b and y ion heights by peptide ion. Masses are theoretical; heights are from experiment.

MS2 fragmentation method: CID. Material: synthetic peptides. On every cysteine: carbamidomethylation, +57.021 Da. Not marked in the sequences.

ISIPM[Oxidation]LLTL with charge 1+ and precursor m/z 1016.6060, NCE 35
314.207 1 b3
346.234 1 y3
411.260 1 b4
459.318 1 y4
558.296 4 b5
606.353 1 y5
671.380 10 b6
703.406 100 y6
784.464 15 b7
816.490 11 y7
885.511 21 b8
903.522 5 y8

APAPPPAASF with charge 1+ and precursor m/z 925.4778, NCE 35
324.155 1 y3
337.187 1 b4
395.193 1 y4
434.240 4 b5
492.245 2 y5
531.293 1 b6
589.298 11 y6
602.330 2 b7
673.367 8 b8
686.351 100 y7
757.388 14 y8
760.399 6 b9
854.441 1 y9

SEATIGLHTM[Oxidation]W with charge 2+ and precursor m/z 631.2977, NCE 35
205.097 8 y1
217.082 14 b2
288.119 12 b3
352.133 5 y2
352.165 5 y5++
389.167 14 b4
405.211 1 b8++
437.218 2 y7++
453.180 14 y3
487.742 1 y8++
502.251 13 b5
523.260 24 y9++
529.253 14 b10++
559.272 5 b6
587.782 2 y10++
590.239 46 y4
672.356 10 b7
703.323 15 y5
760.345 100 y6
809.415 16 b8
873.429 34 y7
910.463 5 b9
974.476 22 y8
1045.514 29 y9
1057.498 28 b10

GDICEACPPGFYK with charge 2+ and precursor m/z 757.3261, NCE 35
286.140 1 b3
310.176 6 y2
446.170 2 b4
457.245 2 y3
470.223 1 y8++
514.266 2 y4
575.213 7 b5
611.319 6 y5
614.760 19 y10++
646.250 19 b6
671.302 11 y11++
708.372 100 y6
728.815 1 y12++
806.281 53 b7
868.402 36 y7
903.333 4 b8
939.439 23 y8
1000.386 2 b9
1057.408 3 b10
1068.482 14 y9
1204.476 11 b11
1228.513 4 y10
1341.597 1 y11
1367.539 7 b12

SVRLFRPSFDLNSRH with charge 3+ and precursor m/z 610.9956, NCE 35
187.108 3 b2
200.109 1 y3++
257.130 1 y4++
302.184 3 b5++
312.178 4 y2
343.209 17 b3
371.186 17 y6++
380.235 71 b6++
399.210 11 y3
456.293 15 b4
472.277 10 b8++
488.236 4 y8++
513.253 18 y4
536.762 27 y9++
545.811 34 b9++
603.325 100 b10++
603.361 100 b5
626.337 96 y5
659.867 15 b11++
688.347 28 y11++
716.888 23 b12++
741.364 24 y6
744.889 54 y12++
759.462 37 b6
760.404 69 b13++
838.455 67 b14++
856.515 7 b7
872.474 16 y14++
888.432 15 y7
943.547 2 b8
975.464 6 y8
1072.517 20 y9
1090.616 1 b9
1205.643 1 b10
1318.727 1 b11
1519.802 1 b13

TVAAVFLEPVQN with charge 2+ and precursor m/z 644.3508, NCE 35
201.123 1 b2
261.119 4 y2
272.160 2 b3
343.198 6 b4
360.188 1 y3
442.266 35 b5
457.241 50 y4
586.283 26 y5
589.334 6 b6
699.367 9 y6
702.419 19 b7
831.461 39 b8
846.436 100 y7
928.514 1 b9
945.504 4 y8
1016.541 1 y9
1027.582 9 b10
1087.578 1 y10
1155.641 16 b11
1186.647 1 y11

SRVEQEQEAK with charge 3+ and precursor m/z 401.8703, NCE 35
147.113 10 y1
172.108 1 b3++
174.100 1 y3++
218.150 27 y2
236.629 22 b4++
238.129 8 y4++
244.140 22 b2
300.659 81 b5++
302.650 11 y5++
343.209 28 b3
347.193 38 y3
365.180 95 b6++
366.680 32 y6++
429.209 20 b7++
431.201 3 y7++
472.251 68 b4
475.251 100 y4
480.735 10 y8++
493.731 81 b8++
529.249 16 b9++
558.786 1 y9++
600.310 17 b5
604.294 70 y5
729.353 5 b6
732.352 7 y6
857.411 1 b7
986.454 1 b8

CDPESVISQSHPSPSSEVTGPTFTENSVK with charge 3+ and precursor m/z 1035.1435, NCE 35
333.213 1 y3
339.177 1 y6++
373.118 2 b3
447.256 5 y4
463.235 1 y8++
502.160 7 b4
511.761 5 y9++
540.272 3 y10++
576.299 5 y5
589.192 6 b5
590.796 8 y11++
640.330 3 y12++
669.293 2 b12++
677.346 21 y6
688.261 24 b6
712.809 2 b13++
748.367 2 y14++
761.336 1 b14++
801.345 41 b7
804.852 6 b15++
824.415 19 y7
840.410 28 y16++
848.368 5 b16++
883.926 4 y17++
888.377 8 b8
912.889 26 b17++
925.463 8 y8
932.452 55 y18++
962.423 77 b18++
1016.435 15 b9
1022.515 62 y9
1041.458 2 b20++
1079.537 89 y10
1103.467 5 b10
1140.508 5 b22++
1180.584 100 y11
1214.042 10 b23++
1240.526 11 b11
1264.566 5 b24++
1279.653 20 y12
1337.579 4 b12
1366.156 5 y26++
1408.695 7 y13
1424.611 10 b13
1429.625 1 b27++
1472.196 2 y28++
1479.159 3 b28++
1495.728 6 y14
1521.664 1 b14
1582.760 1 y15
1608.696 1 b15
1679.812 3 y16
1695.728 1 b16
1824.771 2 b17
1863.897 2 y18
1923.839 3 b18

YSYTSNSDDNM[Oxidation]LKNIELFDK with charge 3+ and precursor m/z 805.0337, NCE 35
251.103 3 b2
262.140 1 y2
326.171 1 y5++
409.208 1 y3
414.166 2 b3
515.214 6 b4
522.292 3 y4
560.324 1 y9++
602.246 2 b5
633.842 2 y10++
651.335 3 y5
690.863 15 y11++
716.289 17 b6
748.377 12 y12++
764.419 2 y6
768.320 2 b13++
849.406 26 y14++
878.462 4 y7
881.883 2 b15++
906.428 41 y15++
918.348 4 b8
946.404 1 b16++
949.944 93 y16++
1000.467 100 y17++
1006.557 1 y8
1033.375 5 b9
1119.641 2 y9
1133.994 3 b19++
1147.417 1 b10
1266.676 1 y10
1380.719 1 y11
1407.537 1 b12
1495.746 1 y12
1535.632 1 b13
1697.805 1 y14

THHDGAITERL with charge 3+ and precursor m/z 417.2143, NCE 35
120.061 1 b2++
132.102 2 y1
144.605 1 y2++
209.126 1 y3++
239.114 3 b2
246.104 4 b4++
259.650 24 y4++
274.614 3 b5++
288.203 9 y2
310.133 17 b6++
316.192 12 y5++
351.711 3 y6++
366.675 41 b7++
376.173 3 b3
380.222 5 y7++
417.199 3 b8++
417.246 3 y3
437.735 4 y8++
481.720 1 b9++
491.200 2 b4
506.265 1 y9++
518.293 100 y4
548.221 2 b5
559.771 14 b10++
574.794 2 y10++
619.258 13 b6
631.377 10 y5
702.414 2 y6
732.342 3 b7
759.436 2 y7
874.463 1 y8

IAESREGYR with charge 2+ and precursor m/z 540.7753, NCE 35
175.119 7 y1
185.128 5 b2
279.156 1 b5++
314.171 1 b3
338.182 2 y2
340.677 2 y5++
343.677 1 b6++
372.188 1 b7++
384.193 100 y6++
395.204 19 y3
401.203 1 b4
448.715 4 y7++
453.719 1 b8++
484.233 10 y8++
524.246 17 y4
557.304 5 b5
680.347 1 y5
686.347 14 b6
743.368 2 b7
767.379 1 y6
896.422 1 y7
906.432 16 b8
967.459 1 y8

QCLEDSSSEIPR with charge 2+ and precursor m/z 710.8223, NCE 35
272.172 100 y2
289.096 6 b2
344.685 1 y6++
385.256 68 y3
388.201 1 y7++
402.181 8 b3
514.298 28 y4
531.223 7 b4
566.778 8 y10++
601.330 33 y5
646.250 23 b5
688.362 49 y6
733.282 2 b6
775.394 57 y7
820.314 3 b7
890.421 58 y8
907.346 2 b8
1019.464 52 y9
1036.389 7 b9
1132.548 78 y10
1149.473 32 b10
1246.526 2 b11
1292.579 1 y11

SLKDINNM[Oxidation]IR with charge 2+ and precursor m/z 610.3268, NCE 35
175.119 1 y1
201.123 1 b2
288.203 3 y2
329.218 3 b3
332.166 1 y5++
435.238 4 y3
444.245 16 b4
446.221 1 y7++
466.729 1 b8++
510.269 100 y8++
523.271 1 b9++
549.281 8 y4
557.329 14 b5
566.811 7 y9++
663.324 27 y5
671.372 3 b6
776.408 26 y6
785.415 2 b7
891.435 63 y7
932.451 1 b8
1019.530 10 y8
1045.535 3 b9

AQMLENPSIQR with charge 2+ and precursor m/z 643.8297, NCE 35
200.103 19 b2
300.677 1 y5++
303.178 24 y2
331.143 28 b3
416.262 18 y3
422.220 1 y7++
444.228 23 b4
478.762 1 y8++
503.294 9 y4
544.282 38 y9++
573.270 46 b5
600.346 100 y5
608.311 4 y10++
687.313 39 b6
714.389 95 y6
784.366 3 b7
843.432 88 y7
871.398 5 b8
956.516 54 y8
984.482 22 b9
1087.556 71 y9
1112.541 13 b10
1215.615 1 y10